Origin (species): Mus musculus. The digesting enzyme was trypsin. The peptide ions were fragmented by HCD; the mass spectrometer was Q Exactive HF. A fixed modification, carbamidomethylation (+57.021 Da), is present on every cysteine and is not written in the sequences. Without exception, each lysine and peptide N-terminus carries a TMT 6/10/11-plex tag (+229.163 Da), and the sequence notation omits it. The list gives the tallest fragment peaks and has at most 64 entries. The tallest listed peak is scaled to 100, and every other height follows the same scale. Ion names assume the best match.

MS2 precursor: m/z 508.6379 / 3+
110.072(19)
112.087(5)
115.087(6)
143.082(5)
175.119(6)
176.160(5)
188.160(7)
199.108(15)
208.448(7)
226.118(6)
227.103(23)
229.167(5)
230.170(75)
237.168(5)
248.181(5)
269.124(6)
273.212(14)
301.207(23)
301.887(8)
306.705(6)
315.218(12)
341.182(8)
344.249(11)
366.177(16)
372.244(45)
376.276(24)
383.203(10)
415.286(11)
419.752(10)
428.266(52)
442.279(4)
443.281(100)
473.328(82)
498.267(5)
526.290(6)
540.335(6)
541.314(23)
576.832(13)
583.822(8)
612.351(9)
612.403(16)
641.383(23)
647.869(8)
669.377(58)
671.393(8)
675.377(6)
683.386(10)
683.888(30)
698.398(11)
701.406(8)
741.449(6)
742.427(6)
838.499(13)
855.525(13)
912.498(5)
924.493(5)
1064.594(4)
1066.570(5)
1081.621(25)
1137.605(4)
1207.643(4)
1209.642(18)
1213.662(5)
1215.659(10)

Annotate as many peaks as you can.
{"imm R-NH3": 112.087, "int. AA-CO": 115.087, "int. AA": 143.082, "int. PE-CO": 199.108, "int. PE": 227.103, "intact tag": 230.170, "y2++": 237.168, "a1": 273.212, "b1": 301.207, "y3-NH3++": 306.705, "y3++": 315.218, "a2": 344.249, "b2": 372.244, "y1": 376.276, "int. PER": 383.203, "a3": 415.286, "y5-NH3++": 419.752, "y5++": 428.266, "b3": 443.281, "y2": 473.328, "b8++": 526.290, "b4": 540.335, "y7++": 541.314, "y8++": 576.832, "y9++": 612.351, "y3-NH3": 612.403, "a5": 641.383, "b5": 669.377, "y4-NH3": 741.449, "y5-NH3": 838.499, "y5": 855.525, "y7-NH3": 1064.594, "y7": 1081.621}

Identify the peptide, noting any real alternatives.
AAAPEPERPK [99%]

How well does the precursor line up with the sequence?
A theoretical m/z of 508.6364 puts the error at +3.0 ppm.